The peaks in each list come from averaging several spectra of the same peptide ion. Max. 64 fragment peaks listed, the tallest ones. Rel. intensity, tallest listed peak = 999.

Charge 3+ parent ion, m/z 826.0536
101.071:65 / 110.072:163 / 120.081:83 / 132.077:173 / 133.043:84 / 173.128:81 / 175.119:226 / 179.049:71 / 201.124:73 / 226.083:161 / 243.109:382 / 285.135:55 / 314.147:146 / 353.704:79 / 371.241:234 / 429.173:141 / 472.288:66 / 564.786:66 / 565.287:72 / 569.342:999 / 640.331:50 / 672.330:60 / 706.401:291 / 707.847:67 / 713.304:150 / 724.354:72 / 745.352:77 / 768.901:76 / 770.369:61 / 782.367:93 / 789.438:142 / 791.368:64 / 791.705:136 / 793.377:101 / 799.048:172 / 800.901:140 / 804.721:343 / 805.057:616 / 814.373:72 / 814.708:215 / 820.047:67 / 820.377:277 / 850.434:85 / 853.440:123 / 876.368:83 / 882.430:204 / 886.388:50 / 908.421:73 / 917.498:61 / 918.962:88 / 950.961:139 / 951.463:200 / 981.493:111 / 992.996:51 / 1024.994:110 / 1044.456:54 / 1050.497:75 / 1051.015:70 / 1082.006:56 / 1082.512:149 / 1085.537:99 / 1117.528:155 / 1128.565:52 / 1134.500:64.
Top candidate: NQADFHYSVASQFQM(+15.99)HPTPVR - secure, 99%
Modifications: oxidation on M15
Molecular formula: C109H158N32O33S
Cleavages seen: 16 of 20
Protein match: Desmoglein-4 (DSG4, Q86SJ6)
Location: 353-373
Residues whose order the peaks leave open: N1-Q2, S8-V9, S11-Q12, P19-V20
Ions assigned: imm(Q) = 101.071, imm(H) = 110.072, imm(F) = 120.081, y1 = 175.119, b2-17 = 226.083, b2 = 243.109, internal FH = 285.135, b3 = 314.147, y6^2 = 353.704, y3 = 371.241, b4 = 429.173, y4 = 472.288, y9^2 = 564.786, y9^2 M+1 = 565.287, y5 = 569.342, y11-64^2 = 640.331, y11^2 = 672.330, y6 = 706.401, y12^2 = 707.847, b6 = 713.304, y19^3 = 745.352, y14-64^2 = 768.901, y7-64 = 789.438, y14^2 = 800.901, precursor-64^3 = 804.721, precursor-64^3 M+1 = 805.057, precursor-18^3 = 820.047, precursor-17^3 = 820.377, y15-64^2 = 850.434, y7 = 853.440, b7 = 876.368, y15^2 = 882.430, y8-64 = 917.498, y16-64^2 = 918.962, y16^2 = 950.961, y16^2 M+1 = 951.463, y8 = 981.493, b9-18 = 1044.456, y18^2 = 1082.006, y19-64^2 = 1085.537, y19^2 = 1117.528, y9 = 1128.565

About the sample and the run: This one is from Homo sapiens. The experiment used HCD for fragmentation.